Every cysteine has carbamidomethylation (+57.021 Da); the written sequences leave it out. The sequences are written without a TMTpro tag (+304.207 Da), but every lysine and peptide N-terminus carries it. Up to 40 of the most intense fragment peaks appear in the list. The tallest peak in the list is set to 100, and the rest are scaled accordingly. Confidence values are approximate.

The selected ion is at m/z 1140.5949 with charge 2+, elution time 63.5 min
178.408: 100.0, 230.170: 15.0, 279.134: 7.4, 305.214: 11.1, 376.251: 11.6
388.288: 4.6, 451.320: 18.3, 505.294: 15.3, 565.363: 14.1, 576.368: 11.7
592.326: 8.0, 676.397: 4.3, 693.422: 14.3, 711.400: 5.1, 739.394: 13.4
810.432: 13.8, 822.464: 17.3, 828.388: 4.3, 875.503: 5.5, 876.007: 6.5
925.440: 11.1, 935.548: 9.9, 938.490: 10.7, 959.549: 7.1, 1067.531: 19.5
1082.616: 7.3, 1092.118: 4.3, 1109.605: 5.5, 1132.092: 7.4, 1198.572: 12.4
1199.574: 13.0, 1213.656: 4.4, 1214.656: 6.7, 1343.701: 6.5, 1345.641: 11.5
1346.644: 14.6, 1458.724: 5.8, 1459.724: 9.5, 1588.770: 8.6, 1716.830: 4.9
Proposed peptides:
1. AESFAQEMFIEQNK (almost certain, 99%)
Modified residues: only the fixed ones | Elemental formula: C89[13C]14H160N20[15N]4O31S | Cleavages seen: 13 of 13 | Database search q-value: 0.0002 | Protein: Shootin-1 (SHTN1, A0MZ66) | Location: 231-244 | Protein's organism: Homo sapiens | Observed mass: 2279.175 Da | Residues whose order the peaks leave open: none
Assigned peaks: 1067.531: b7; 451.320: y1; 822.464: y4; 505.294: b2; 1346.644: b9 13C; 693.422: y3; 565.363: y2; 810.432: b5; 739.394: b4; 1199.574: b8 13C; 1198.572: b8; 376.251: b1; 1345.641: b9; 305.214: tag ion; 938.490: b6; 935.548: y5; 1459.724: b10 13C; 592.326: b3; 1132.092: prec-17^2; 1082.616: y6; 1458.724: b10; 711.400: a4; 1213.656: y7; 676.397: y3-17

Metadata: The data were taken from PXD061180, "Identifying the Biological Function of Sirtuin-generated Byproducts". The biological material was derived from Homo sapiens. The sample: strain: HCT116; material: cell lysate; extract: soluble fraction after 48-58 °C heat gradient; multiplexed treatments: water control, O-acetyl-ADP-ribose, ADP-ribose, nicotinamide, NAD, AMP (1 mM each). Digestion: trypsin. Acquisition details: instrument Orbitrap Fusion Lumos, fragmentation HCD.